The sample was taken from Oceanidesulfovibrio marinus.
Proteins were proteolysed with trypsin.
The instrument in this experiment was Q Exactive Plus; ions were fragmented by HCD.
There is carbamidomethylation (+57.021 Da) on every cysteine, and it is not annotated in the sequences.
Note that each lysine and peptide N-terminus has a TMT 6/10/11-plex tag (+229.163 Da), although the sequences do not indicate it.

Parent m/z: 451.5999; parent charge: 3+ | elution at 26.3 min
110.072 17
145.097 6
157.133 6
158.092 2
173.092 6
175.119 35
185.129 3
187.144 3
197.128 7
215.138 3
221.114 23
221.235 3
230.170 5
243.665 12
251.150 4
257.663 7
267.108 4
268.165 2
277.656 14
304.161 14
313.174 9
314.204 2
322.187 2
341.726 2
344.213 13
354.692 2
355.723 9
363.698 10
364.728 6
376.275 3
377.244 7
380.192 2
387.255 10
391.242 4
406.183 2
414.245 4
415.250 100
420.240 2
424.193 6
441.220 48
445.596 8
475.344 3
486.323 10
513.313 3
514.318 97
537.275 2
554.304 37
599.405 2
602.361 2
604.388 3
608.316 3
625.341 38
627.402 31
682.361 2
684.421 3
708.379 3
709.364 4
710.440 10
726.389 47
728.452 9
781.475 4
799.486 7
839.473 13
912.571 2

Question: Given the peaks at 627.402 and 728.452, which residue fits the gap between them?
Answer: The two peaks differ by 101.050; this matches threonine (T), residue mass 101.048.

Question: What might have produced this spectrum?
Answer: NAVLTALHER (confidence 0.99)

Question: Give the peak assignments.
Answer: 110.072 immonium H; 145.097 internal TA-CO; 157.133 internal AL-CO; 158.092 y1-NH3; 173.092 internal TA; 175.119 y1; 185.129 internal AL; 187.144 internal LT-CO; 197.128 internal LT-H2O; 215.138 internal LT; 221.114 y3++; 230.170 tag ion; 251.150 internal LH; 267.108 internal HE; 277.656 y4++; 304.161 y2; 313.174 y5++; 322.187 internal ALH; 344.213 b1; 354.692 y6-H2O++; 363.698 y6++; 380.192 internal LHE; 387.255 a2; 415.250 b2; 420.240 y7++; 424.193 y3-NH3; 441.220 y3; 445.596 parent-H2O+++; 486.323 a3; 514.318 b3; 537.275 y4-NH3; 554.304 y4; 599.405 a4; 608.316 y5-NH3; 625.341 y5; 627.402 b4; 708.379 y6-H2O; 709.364 y6-NH3; 710.440 b5-H2O; 726.389 y6; 728.452 b5; 781.475 b6-H2O; 799.486 b6; 839.473 y7; 912.571 b7

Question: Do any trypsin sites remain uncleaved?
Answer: No missed cleavages.